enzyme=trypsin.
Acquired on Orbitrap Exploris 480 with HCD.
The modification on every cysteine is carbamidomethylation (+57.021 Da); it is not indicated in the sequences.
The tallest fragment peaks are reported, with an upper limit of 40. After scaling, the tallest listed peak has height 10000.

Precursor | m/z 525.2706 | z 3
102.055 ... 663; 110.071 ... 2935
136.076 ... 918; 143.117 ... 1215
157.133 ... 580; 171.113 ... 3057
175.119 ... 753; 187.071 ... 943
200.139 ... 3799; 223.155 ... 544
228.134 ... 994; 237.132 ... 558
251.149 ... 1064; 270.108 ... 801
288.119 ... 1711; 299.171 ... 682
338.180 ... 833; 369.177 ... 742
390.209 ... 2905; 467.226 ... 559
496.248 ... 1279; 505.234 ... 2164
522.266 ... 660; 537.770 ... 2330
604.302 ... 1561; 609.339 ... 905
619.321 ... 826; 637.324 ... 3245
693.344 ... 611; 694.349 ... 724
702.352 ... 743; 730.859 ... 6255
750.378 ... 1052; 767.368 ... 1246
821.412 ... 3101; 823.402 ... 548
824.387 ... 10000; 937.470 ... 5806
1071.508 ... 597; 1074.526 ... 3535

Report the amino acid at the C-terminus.
R (arginine).

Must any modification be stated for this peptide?
Modifications to report: none.

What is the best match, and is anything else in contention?
IGETVHLGYVDQSR, probability 0.99

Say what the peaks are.
| m/z | ion |
|---|---|
| 102.055 | immonium E |
| 110.071 | immonium H |
| 136.076 | immonium Y |
| 143.117 | a2+ |
| 171.113 | b2+ |
| 175.119 | y1+ |
| 187.071 | int. GE |
| 223.155 | int. HL-CO |
| 237.132 | int. VH |
| 251.149 | int. HL |
| 270.108 | int. GET-H2O |
| 288.119 | int. GET |
| 338.180 | int. TVH |
| 390.209 | y3+ |
| 467.226 | int. ETVH |
| 505.234 | y4+ |
| 537.770 | y9++ |
| 604.302 | y5+ |
| 619.321 | b6-H2O+ |
| 637.324 | b6+ |
| 693.344 | y12-H2O++ |
| 702.352 | y12++ |
| 730.859 | y13++ |
| 767.368 | y6+ |
| 824.387 | y7+ |
| 937.470 | y8+ |
| 1074.526 | y9+ |

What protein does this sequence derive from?
Energy-dependent translational throttle protein EttA (ettA, Q1ME07, Rhizobium johnstonii), residues 376 to 389; number of other genes with the same peptide: 2.